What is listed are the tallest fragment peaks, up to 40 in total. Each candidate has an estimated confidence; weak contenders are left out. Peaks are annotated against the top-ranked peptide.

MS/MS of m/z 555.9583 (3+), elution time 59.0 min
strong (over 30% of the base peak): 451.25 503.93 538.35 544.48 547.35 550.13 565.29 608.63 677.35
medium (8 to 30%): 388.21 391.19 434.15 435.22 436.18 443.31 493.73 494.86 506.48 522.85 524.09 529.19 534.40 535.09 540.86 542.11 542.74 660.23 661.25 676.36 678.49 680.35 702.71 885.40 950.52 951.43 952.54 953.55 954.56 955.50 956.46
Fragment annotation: 451.25: y1 +K[+304.2071] | 565.29: y2 +N | 680.35: y3 +D | 391.19: y4++ +T | 503.93: y6++ +PQ | 660.23: b5 | 885.40: b7 +PQ | 443.31: b7++ | 493.73: b8++ +T | 608.63: b10++ +DN | 529.19: b4-H2O | 434.15: b7-H2O++ or y1-NH3 | 547.35: y2-H2O or b4 | 550.13: precursor-H2O+++ | 661.25: b5 13C
Ranked matches:
1. VYM[+15.9949]HLPQTDNK[+304.2071]: 0.98
Modified residues: oxidation on M3 and a TMTpro tag on K11 | Chemical formula: C67[13C]7H117N17[15N]2O22S | Monoisotopic mass: 1664.8517 Da | Error: +0.8 ppm | Protein's organism: Mus musculus | Observed mass: 1664.853 Da

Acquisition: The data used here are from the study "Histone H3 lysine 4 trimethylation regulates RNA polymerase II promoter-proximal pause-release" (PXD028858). Sample origin: Mus musculus. The sample: strain: E14 embryonic stem cells, DPY30-mAID; material: cells; extract: immunoprecipitate; mixed conditions: vehicle (DMSO) 0 h and auxin 8 h; anti-RNA polymerase II and IgG control pull-downs. enzyme=trypsin. Acquisition: CID on Orbitrap Fusion Lumos. MS2 resolution: low (0.5 m/z tolerance).